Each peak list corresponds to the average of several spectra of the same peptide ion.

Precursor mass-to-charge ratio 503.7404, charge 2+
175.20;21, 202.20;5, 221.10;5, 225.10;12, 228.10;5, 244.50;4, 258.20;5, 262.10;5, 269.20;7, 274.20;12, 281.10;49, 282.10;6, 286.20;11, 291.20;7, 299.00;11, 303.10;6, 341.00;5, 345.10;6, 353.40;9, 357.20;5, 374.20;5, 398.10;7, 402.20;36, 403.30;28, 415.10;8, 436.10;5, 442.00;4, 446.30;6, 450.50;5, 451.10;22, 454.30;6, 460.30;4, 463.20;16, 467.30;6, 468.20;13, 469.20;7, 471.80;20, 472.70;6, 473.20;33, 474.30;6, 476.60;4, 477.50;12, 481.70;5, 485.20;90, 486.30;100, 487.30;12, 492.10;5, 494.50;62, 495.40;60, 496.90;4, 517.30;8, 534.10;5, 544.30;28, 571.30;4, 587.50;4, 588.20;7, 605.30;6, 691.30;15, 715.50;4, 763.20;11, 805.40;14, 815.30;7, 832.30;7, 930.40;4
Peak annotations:
175.20  y1+ +R
274.20  y2+ +V
345.10  y3+ +A
402.20  y4+ +G
473.20  y5+ +A
544.30  y6+ +A
691.30  y7+ +M[+15.9949]
805.40  y8+ +N
460.30  y9++ +N
202.20  b2+ +SN
463.20  b4+ +NM[+15.9949]
534.10  b5+ +A
605.30  b6+ +A
832.30  b9+ +GAV
299.00  b3-NH3+
588.20  b6-NH3+
815.30  b9-NH3+
494.50  p-H2O++
474.30  y5+ isotope
Leading candidate: SNNM[+15.9949]AAGAVR, probability 0.99
Modifications: oxidation on M4
Elemental formula: C38H67N15O15S
Calculated mass: 1005.4662 Da
Backbone bonds with an ion: 9 of 9
Protein: Probable glutamate--tRNA ligase, cytoplasmic (gus1, O13775)
Protein positions: 142-151
Species: Schizosaccharomyces pombe

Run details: Taxon: Schizosaccharomyces pombe. The spectra were recorded with CID fragmentation. Fragment m/z values are accurate only to about 0.5.